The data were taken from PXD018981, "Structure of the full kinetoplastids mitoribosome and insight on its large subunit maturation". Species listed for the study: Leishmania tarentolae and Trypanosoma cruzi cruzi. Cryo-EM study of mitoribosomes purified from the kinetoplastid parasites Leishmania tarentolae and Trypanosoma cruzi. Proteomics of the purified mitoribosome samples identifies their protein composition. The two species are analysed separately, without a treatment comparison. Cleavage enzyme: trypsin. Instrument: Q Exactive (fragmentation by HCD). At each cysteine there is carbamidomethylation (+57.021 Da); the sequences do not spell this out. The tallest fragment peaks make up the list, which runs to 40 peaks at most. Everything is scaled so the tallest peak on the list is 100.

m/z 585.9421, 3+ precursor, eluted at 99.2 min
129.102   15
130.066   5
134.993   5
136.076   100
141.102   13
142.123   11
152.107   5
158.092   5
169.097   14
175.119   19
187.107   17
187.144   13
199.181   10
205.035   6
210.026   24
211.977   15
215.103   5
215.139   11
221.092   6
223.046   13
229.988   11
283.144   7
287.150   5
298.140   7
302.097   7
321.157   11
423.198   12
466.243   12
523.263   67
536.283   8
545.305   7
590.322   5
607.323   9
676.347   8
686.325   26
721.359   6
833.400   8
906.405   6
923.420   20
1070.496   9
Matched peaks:
y(1) +R: 175.12
y(4) +GAY: 466.24
y(5) +G: 523.26
y(6) +Y: 686.33
y(7) +F: 833.40
b(2) +DV: 215.10
b(4) +AH: 423.20
b(5) +L: 536.28
b(6) +A: 607.32
b(7) +N: 721.36
b(9) +SD: 923.42
b(10) +F: 1070.50
y(1)-NH3: 158.09
y(2)-NH3: 321.16
b(9)-NH3: 906.41
a(2): 187.11
internal YG: 221.09
imm(Y): 136.08
Sequences that fit: {"DVAHLANSDFYGGAYR": 0.99}
Formula: C78H110N22O25
Calculated monoisotopic mass: 1754.8012 Da
Mass error: +1.8 ppm
Matched intensity: 61%
Bond coverage: 10 of 15
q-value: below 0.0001
Protein: Uncharacterized protein (LtaPh_2803300, A0A640KR55)
Location: 111-126
Measured neutral mass: 1754.804 Da
Order not shown by the fragments: D1-V2, A3-H4, S8-D9, G13-Y15